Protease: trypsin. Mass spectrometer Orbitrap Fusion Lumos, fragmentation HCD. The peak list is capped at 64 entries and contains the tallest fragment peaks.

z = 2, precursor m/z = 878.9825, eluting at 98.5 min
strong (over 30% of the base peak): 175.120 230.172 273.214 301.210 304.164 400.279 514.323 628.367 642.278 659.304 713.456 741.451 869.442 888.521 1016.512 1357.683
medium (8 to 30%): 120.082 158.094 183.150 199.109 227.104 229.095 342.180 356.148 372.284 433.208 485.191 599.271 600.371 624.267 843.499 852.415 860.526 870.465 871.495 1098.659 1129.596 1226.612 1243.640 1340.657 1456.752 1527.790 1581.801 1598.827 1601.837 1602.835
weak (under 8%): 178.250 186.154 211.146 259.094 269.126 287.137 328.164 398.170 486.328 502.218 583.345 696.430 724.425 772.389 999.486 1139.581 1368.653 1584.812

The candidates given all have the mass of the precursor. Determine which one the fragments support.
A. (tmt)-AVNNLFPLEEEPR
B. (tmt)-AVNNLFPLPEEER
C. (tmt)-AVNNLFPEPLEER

Choose B, (tmt)-AVNNLFPLPEEER. Matched b and y ions stand at 16 for A, 18 for B and 16 for C.

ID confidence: very high, 99%
Matched peaks: 120.08 -> immonium F; 158.09 -> y1-NH3; 175.12 -> y1; 183.15 -> int PL-CO; 199.11 -> int PE-CO; 211.15 -> int PL; 227.10 -> int PE; 229.10 -> int NN; 230.17 -> cleaved tag; 259.09 -> int EE; 273.21 -> a1; 287.14 -> y2-NH3; 301.21 -> b1; 304.16 -> y2; 328.16 -> int VNN; 342.18 -> int NNL; 356.15 -> int PEE; 372.28 -> a2; 400.28 -> b2; 433.21 -> y3; 485.19 -> int PEEE; 486.33 -> a3; 514.32 -> b3; 600.37 -> a4; 628.37 -> b4; 642.28 -> y5-NH3; 659.30 -> y5; 713.46 -> a5; 724.43 -> b5-NH3; 741.45 -> b5; 772.39 -> y6; 852.42 -> y7-NH3; 860.53 -> a6; 869.44 -> y7; 870.47 -> precursor-NH3^2; 871.50 -> b6-NH3; 888.52 -> b6; 999.49 -> y8-NH3; 1016.51 -> y8; 1098.66 -> b8; 1129.60 -> y9; 1226.61 -> y10-NH3; 1243.64 -> y10; 1340.66 -> y11-NH3; 1357.68 -> y11; 1456.75 -> y12